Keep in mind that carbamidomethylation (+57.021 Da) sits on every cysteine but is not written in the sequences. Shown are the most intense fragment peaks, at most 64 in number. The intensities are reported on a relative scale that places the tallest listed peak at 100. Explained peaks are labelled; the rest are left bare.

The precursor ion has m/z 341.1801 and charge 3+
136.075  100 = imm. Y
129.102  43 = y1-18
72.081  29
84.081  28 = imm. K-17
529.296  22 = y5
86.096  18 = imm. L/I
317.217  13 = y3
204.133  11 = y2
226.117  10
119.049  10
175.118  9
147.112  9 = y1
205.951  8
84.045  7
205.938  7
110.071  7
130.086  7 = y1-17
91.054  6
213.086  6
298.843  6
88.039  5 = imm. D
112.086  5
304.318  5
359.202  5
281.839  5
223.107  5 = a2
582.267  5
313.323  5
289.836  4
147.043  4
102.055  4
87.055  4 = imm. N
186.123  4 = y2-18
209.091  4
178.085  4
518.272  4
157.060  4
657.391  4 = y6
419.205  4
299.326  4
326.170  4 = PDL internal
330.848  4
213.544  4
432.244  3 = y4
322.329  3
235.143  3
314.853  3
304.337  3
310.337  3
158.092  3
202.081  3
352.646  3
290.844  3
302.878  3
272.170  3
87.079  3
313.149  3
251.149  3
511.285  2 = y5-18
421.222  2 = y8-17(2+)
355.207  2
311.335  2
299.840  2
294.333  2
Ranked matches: {"YSNKPDLGK": "99%"}
Mods: none; Error: -5.4 ppm

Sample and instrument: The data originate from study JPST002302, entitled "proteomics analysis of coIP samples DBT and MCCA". Sampled organism(s): Mus musculus. Sample conditions: genotype: wild type; treatment: anti-DBT antibody pull-down. The proteins underwent trypsin digestion. Acquisition details: instrument Q Exactive, fragmentation HCD.